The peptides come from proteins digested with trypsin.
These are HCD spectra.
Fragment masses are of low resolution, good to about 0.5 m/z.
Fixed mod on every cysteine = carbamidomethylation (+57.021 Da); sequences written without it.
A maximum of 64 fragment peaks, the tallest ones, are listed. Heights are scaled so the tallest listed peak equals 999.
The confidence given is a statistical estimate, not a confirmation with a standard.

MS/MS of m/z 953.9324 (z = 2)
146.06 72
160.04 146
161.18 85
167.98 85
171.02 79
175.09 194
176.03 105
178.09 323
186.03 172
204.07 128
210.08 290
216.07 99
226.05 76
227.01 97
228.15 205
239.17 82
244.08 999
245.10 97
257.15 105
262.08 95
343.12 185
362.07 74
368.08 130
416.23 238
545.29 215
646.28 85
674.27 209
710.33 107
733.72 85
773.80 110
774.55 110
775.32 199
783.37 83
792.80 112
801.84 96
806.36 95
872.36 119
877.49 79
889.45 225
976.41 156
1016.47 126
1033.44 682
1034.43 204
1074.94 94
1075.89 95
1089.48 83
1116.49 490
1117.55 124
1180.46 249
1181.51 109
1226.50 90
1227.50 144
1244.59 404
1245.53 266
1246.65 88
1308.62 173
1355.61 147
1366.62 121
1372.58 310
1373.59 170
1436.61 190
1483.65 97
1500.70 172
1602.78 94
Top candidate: DQVQQQM[+15.9949]GSNTEEQIR [near certain]
Mods: oxidation on M7 | Elemental formula: C74H123N25O32S | Calculated monoisotopic mass: 1905.8487 Da | Precursor mass error: +0.8 ppm | Intensity explained: 44% | Backbone bonds with an ion: 13 of 15 | Measured neutral mass: 1905.850 Da | Termini: one end was not made by the enzyme | Order taken from the database: D1-Q2, Q14-I15
Annotation:
* 175.09 = y1
* 216.07 = a2
* 226.05 = b2-H2O
* 227.01 = b2-NH3
* 244.08 = b2
* 343.12 = b3
* 416.23 = y3
* 545.29 = y4
* 674.27 = y5
* 710.33 = b6-NH3
* 775.32 = y6
* 872.36 = y7-NH3
* 889.45 = y7
* 976.41 = y8
* 1016.47 = y9-NH3
* 1033.44 = y9
* 1034.43 = y9 iso1
* 1180.46 = y10
* 1181.51 = y10 iso1
* 1308.62 = y11
* 1436.61 = y12